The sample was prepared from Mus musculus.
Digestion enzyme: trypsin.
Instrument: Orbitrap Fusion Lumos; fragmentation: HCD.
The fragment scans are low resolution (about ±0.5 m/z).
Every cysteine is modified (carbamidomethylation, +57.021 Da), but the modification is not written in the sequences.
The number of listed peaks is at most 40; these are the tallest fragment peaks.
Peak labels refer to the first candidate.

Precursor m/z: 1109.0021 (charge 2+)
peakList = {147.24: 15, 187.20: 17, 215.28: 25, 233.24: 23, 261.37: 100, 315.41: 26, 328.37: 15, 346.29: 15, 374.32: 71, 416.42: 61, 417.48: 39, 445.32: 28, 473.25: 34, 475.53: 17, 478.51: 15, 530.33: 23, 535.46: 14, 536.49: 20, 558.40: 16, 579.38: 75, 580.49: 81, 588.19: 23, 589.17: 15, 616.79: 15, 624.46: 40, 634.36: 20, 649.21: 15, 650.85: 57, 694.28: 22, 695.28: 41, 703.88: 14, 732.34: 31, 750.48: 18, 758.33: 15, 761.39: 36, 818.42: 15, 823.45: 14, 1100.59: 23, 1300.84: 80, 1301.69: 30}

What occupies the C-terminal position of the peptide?
Lysine, i.e. K.

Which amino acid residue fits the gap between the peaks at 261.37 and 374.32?
The spacing of 112.95 matches leucine or isoleucine (L/I), whose residue mass is 113.08.

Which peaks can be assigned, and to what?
{"y1 +K": 147.24, "y5": 624.46, "y6 +H": 761.39, "y11": 1300.84, "y11++": 650.85, "y13++ +DV": 758.33, "b2 +ME": 261.37, "b3 +I": 374.32, "b4 +V": 473.25, "b5 +D": 588.19, "b7 +DD": 818.42, "a2": 233.24, "a3": 346.29, "a4": 445.32, "y11 M+1": 1301.69}

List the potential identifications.
#1 MEIVDDDVPSFHAHGYQEK (very high, 99%)

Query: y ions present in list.
y1, y5, y6, y11 and y13.

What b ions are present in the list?
b2, b3, b4, b5 and b7.

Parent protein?
Beta-crystallin B2 (Crybb2, P62696), residues 122 to 140.